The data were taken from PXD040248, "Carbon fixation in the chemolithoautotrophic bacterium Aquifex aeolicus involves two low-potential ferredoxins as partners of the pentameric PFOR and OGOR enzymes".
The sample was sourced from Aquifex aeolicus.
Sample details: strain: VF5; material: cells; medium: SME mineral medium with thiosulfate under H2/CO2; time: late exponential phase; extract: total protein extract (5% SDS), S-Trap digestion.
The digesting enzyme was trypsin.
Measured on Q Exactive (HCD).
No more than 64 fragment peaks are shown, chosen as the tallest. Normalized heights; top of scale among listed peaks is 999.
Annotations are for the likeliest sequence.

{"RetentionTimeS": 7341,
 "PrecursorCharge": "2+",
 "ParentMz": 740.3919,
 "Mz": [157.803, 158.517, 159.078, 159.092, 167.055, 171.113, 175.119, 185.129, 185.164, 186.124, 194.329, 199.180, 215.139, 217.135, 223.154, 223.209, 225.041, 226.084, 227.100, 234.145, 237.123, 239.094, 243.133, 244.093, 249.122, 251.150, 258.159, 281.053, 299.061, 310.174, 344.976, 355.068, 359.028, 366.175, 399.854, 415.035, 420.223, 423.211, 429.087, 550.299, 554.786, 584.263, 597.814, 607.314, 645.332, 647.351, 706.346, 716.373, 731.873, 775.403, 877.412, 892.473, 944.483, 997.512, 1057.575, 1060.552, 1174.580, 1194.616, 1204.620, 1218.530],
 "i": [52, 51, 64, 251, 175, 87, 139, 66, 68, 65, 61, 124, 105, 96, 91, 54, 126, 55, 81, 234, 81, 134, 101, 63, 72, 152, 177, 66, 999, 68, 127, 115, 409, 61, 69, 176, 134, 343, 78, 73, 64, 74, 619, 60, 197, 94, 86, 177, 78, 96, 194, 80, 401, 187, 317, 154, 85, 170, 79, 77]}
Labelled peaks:
159.092: imm. W
234.145: y2
258.159: a2
366.175: internal-HLD
420.223: y3
423.211: b3
597.814: y11++
645.332: y6
647.351: y12++
716.373: y7
731.873: p-NH3++
892.473: b8
944.483: y9
1057.575: y10
1060.552: b10
1194.616: y11
Best candidate: WVHLDIAGPAWSK
Confidence in the match: 99%
Could also be: nothing close
Modifications: none
Formula: C71H102N18O17
Explained intensity: 39%
Backbone bonds with an ion: 9 of 12
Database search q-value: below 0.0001
Source protein: Probable cytosol aminopeptidase (pepA, O67868)
Residues: 452-464
Protein's organism: Aquifex aeolicus
Neutral mass: 1478.769 Da